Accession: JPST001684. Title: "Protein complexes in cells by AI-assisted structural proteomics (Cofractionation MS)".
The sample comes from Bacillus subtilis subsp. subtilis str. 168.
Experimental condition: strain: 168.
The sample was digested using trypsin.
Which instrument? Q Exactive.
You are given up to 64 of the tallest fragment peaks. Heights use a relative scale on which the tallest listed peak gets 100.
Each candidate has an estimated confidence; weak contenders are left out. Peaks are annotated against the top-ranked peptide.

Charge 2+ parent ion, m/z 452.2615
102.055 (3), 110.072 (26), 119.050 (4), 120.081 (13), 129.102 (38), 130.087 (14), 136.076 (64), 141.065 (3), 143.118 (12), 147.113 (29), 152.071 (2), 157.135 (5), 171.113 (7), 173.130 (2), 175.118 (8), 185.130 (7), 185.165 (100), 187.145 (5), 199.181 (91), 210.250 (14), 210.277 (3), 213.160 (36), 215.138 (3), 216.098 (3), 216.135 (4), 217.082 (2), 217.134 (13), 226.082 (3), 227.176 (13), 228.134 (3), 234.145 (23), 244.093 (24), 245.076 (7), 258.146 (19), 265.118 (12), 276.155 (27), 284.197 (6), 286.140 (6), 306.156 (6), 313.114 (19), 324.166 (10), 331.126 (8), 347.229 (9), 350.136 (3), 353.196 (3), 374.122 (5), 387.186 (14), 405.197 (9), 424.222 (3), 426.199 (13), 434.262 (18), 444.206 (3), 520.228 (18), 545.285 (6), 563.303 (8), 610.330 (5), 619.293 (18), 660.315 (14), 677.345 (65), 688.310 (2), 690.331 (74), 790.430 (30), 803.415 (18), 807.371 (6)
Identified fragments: 147.113 [y1 +K]; 234.145 [y2 +S]; 347.229 [y3 +L]; 434.262 [y4 +S]; 563.303 [y5 +E]; 677.345 [y6 +N]; 790.430 [y7 +I]; 227.176 [b2 +II]; 129.102 [y1-H2O]; 130.087 [y1-NH3]; 216.135 [y2-H2O]; 660.315 [y6-NH3]; 199.181 [a2]; 313.114 [internal NES-H2O]; 331.126 [internal NES]; 444.206 [internal INES]; 102.055 [imm E]
Peptide call: IINESLSK
Estimated confidence: high, 99%
Mods: none; Chemical formula: C39H70N10O14; Calculated monoisotopic mass: 902.5073 Da; Mass error: +1.3 ppm; Explained intensity: 38%; Source protein: Septum site-determining protein DivIVA (divIVA, P71021); Position in protein: 103-110; Species: Bacillus subtilis; Residues the ladder does not order: none